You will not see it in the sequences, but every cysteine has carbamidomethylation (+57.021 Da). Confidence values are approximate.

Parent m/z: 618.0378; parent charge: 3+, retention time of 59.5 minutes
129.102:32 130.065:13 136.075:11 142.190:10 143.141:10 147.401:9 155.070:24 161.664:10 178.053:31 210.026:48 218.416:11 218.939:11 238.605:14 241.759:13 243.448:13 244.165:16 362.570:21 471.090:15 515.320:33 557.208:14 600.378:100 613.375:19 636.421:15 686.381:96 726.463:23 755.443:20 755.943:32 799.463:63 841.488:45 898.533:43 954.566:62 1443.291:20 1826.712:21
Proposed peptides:
#1 RLSLTDIVIDINRVPK	confident
Calculated mass: 1851.0942 Da; Explained intensity: 49%; Measured neutral mass: 1851.092 Da; Order taken from the database: R1-D6, N12-R13, P15-K16
Annotation:
686.381	b(6)
799.463	b(7)
954.566	y(8)
841.488	y(7)
898.533	b(8)
129.102	y(1)-H2O
755.943	b(13)(2+) iso1
726.463	y(6)
755.443	b(13)(2+)
613.375	y(5)
244.165	y(2)

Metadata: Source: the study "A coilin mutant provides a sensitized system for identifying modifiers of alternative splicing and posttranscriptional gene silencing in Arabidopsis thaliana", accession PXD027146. Taxon: Arabidopsis thaliana. Sample conditions: strain: Col-0; material: seedlings; time: 2 weeks old. Digestion: trypsin. Peptides were fragmented with HCD and the spectra were recorded on Q Exactive.